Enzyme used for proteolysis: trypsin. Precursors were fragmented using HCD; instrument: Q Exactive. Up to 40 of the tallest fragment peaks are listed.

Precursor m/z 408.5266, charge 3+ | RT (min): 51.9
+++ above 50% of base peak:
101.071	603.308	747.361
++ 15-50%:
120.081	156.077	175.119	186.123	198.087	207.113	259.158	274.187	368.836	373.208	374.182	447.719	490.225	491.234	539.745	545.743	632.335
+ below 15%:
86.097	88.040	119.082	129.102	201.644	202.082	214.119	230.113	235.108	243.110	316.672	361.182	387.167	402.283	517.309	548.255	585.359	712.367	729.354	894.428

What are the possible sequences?
  [Carbamidomethyl]-ANSFDDDKVR	highly likely

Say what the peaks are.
[(88.04, "immonium D"), (101.07, "a(1)"), (120.08, "immonium F"), (175.12, "y(1)"), (201.64, "y(3)^2"), (202.08, "NS internal"), (207.11, "SF-28 internal"), (235.11, "SF internal"), (243.11, "b(2)"), (259.16, "y(4)^2"), (274.19, "y(2)"), (316.67, "y(5)^2"), (374.18, "y(6)^2"), (402.28, "y(3)"), (447.72, "y(7)^2"), (491.23, "y(8)^2"), (517.31, "y(4)"), (539.75, "y(9)-17^2"), (548.26, "y(9)^2"), (632.34, "y(5)"), (729.35, "y(6)-18"), (747.36, "y(6)"), (894.43, "y(7)")]

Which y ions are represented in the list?
y1, y2, y3, y4, y5, y6, y7, y8 and y9.

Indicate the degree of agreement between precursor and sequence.
The m/z calculates to 408.5266, so the error is +0.1 ppm.

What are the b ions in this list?
b2.

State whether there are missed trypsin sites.
missed=1; after K8.